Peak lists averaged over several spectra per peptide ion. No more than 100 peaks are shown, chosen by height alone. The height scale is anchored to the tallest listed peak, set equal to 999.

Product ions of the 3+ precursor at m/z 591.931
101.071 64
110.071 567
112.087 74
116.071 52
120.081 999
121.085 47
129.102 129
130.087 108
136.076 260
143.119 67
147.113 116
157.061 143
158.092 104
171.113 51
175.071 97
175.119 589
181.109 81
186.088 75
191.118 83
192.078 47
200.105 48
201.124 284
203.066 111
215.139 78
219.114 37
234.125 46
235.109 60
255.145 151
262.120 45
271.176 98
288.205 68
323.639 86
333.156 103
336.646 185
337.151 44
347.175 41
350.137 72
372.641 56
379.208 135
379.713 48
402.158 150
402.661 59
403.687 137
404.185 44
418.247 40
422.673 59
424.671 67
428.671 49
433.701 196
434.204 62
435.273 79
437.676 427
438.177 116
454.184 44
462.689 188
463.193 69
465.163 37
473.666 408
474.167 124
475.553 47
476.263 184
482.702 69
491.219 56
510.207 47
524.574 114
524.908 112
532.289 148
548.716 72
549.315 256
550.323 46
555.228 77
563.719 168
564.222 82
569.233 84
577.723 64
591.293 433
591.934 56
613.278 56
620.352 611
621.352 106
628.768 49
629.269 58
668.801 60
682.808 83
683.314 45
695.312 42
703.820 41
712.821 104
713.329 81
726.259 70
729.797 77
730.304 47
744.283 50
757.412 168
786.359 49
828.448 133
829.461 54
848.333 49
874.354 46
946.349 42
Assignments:
175.12	y1 +R
288.21	y2 +L
435.27	y3 +F
549.32	y4 +N
620.35	y5 +A
757.41	y6 +H
379.21	y6²⁺
828.45	y7 +A
491.22	y8²⁺ +D[Cation:K]
613.28	y10²⁺ +ML
712.82	y12²⁺ +AQ
475.55	y12³⁺
786.36	y13²⁺ +F
524.57	y13³⁺
203.07	b2 +SD
350.14	b3 +F
946.35	b8
577.72	b10²⁺ +AH
158.09	y1-NH3
271.18	y2-NH3
418.25	y3-NH3
532.29	y4-NH3
482.70	y8-NH3²⁺
668.80	y11-NH3²⁺
703.82	y12-H2O²⁺
175.07	a2
591.93	precursor³⁺
186.09	int(AN)
191.12	int(FA-CO)
200.11	int(AQ)
219.11	int(FA)
234.13	int(NF-CO)
262.12	int(NF)
333.16	int(ANF)
347.18	int(FAQ)
101.07	immonium Q
110.07	immonium H
112.09	immonium R-NH3
120.08	immonium F
121.09	immonium F iso1
379.71	y6²⁺ iso1
524.91	y13³⁺ iso1
550.32	y4 iso1
621.35	y5 iso1
713.33	y12²⁺ iso1
829.46	y7 iso1
Call: SDFAQMLDAHANFLR and a potassium ion in place of a proton (+37.956 Da), position not fixed by the fragments, probability 99%
Taxon: Escherichia coli

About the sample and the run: Source organism: Escherichia coli. Peptide fragmentation: HCD.